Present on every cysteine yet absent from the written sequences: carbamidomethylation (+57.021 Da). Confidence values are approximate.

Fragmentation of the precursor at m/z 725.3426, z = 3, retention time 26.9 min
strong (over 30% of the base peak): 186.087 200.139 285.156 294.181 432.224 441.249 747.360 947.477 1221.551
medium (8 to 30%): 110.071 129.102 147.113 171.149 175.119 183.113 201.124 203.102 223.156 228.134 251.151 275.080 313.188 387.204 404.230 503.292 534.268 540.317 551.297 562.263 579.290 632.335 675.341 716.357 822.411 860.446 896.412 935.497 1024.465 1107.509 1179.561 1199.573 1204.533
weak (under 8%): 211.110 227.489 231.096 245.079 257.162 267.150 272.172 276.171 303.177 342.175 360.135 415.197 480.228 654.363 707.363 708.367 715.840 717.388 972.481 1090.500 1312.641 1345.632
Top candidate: no confident match

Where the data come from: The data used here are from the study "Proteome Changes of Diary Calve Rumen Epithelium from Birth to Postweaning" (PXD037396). Source organism: Bos taurus. Conditions of this sample: strain: Holstein; material: rumen epithelium. Digest: trypsin. Setup: Q Exactive HF, HCD.